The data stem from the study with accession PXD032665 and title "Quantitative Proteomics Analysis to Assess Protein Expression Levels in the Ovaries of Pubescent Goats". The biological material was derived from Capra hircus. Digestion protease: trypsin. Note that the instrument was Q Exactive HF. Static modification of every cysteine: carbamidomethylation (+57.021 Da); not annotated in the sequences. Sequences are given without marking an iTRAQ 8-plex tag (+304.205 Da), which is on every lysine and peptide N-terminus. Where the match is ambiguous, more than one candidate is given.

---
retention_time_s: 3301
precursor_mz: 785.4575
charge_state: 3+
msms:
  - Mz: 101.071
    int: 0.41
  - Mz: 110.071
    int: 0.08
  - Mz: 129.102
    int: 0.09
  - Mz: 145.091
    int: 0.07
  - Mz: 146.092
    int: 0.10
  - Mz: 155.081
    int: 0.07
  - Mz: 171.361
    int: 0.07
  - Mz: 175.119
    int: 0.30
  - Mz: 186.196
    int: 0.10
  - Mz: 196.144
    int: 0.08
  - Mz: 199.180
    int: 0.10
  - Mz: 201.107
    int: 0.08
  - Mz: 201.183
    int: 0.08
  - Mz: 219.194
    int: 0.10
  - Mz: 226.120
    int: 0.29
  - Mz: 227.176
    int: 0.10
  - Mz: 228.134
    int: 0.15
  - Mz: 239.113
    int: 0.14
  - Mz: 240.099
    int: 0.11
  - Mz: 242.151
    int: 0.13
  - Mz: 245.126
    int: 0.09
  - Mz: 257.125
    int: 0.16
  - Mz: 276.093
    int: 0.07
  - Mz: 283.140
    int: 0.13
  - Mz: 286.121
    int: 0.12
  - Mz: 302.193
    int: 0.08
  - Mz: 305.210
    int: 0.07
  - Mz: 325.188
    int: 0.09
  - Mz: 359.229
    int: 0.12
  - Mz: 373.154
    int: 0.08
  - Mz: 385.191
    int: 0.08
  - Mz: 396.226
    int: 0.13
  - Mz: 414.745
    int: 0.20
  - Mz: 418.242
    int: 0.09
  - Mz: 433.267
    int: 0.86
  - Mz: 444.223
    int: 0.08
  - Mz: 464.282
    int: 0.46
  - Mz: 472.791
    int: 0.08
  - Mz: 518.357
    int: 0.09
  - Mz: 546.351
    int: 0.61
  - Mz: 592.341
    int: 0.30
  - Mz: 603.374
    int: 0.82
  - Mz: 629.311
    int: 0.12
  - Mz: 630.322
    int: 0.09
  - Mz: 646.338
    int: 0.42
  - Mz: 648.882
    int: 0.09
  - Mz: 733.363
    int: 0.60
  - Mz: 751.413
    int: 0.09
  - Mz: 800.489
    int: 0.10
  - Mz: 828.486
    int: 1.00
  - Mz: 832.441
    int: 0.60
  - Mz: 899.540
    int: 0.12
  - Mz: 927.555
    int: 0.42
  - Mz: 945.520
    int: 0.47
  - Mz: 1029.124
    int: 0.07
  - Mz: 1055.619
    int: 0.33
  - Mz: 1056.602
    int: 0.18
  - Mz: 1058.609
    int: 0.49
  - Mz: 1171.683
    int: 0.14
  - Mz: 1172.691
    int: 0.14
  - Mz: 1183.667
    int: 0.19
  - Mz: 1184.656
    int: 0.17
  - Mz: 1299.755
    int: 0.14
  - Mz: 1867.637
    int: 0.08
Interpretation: QLGPQVQQIILVSPMGVSR (very high)
Mods: only the fixed ones; Formula: C97[13C]7H180N29[15N]O29S; Share of listed intensity explained: 76%; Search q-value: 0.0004; Precursor neutral mass: 2353.351 Da; Order not shown by the fragments: P4-Q5, P14-M15, G16-S18
Identified fragments:
immonium Q	101.07
int. GP	155.08
y1	175.12
int. II-28	199.18
y4-17^2+	201.11
int. PQ	226.12
int. II	227.18
int. QV	228.13
int. QI	242.15
y2-17	245.13
int. QQ	257.13
int. GPQ	283.14
int. PMG	286.12
whole tag	305.21
int. PQV	325.19
int. SPMG	373.15
int. PMGV	385.19
int. LGPQ	396.23
y4	418.24
b1	433.27
a2	518.36
b2	546.35
b3	603.37
y6-17	629.31
y6	646.34
y7	733.36
a5	800.49
b5	828.49
y8	832.44
b6	927.56
y9	945.52
b7	1055.62
y10	1058.61
y11	1171.68
y11 isotope	1172.69
b8	1183.67
y12	1299.76